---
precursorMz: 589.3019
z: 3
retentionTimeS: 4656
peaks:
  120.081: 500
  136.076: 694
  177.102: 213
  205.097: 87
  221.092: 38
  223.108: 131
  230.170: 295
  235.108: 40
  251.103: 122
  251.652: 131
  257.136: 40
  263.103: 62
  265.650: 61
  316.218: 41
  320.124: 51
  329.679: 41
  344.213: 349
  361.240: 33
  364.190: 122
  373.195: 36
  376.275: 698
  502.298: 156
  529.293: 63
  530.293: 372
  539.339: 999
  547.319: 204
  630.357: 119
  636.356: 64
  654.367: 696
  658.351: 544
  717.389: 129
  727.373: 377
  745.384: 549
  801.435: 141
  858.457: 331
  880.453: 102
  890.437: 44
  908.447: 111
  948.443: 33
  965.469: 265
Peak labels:
mz,ion
120.08,imm F
136.08,imm Y
177.10,GF-CO internal
205.10,GF internal
221.09,YG internal
223.11,SY-CO internal
230.17,cleaved tag
235.11,FD-CO internal
251.10,SY internal
263.10,FD internal
316.22,a1
320.12,GFD internal
344.21,b1
376.28,y1
502.30,a2
530.29,b2
539.34,y2
630.36,a3
636.36,y3-H2O
654.37,y3
658.35,b3
717.39,a4
727.37,b4-H2O
745.38,b4
801.44,y4
858.46,y5
880.45,a5
890.44,b5-H2O
908.45,b5
948.44,b6-NH3
965.47,b6
Suggested sequence: (tmt)-NWQSYGFDYK(tmt) [0.99]
Modifications: a TMT 6/10/11-plex tag on the N-terminus and a TMT 6/10/11-plex tag on K10
Error: -2.2 ppm
Intensity explained: 92%
Backbone bonds with an ion: 9 of 9
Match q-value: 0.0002
Protein: NADH dehydrogenase [ubiquinone] 1 beta subcomplex subunit 11, mitochondrial (NP15.6, Q9V3L7)
Position in protein: 57-66
Taxon: Drosophila melanogaster
Order taken from the database: none

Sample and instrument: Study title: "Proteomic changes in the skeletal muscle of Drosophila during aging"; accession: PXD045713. The biological source of the sample is Drosophila melanogaster. The sample: run type: fraction series; strain: w1118; material: thorax (skeletal muscle), male; mixed conditions: age 1 week and 8 weeks; fraction: 2. The proteins underwent trypsin digestion. Instrument = Orbitrap Fusion; fragmentation = HCD.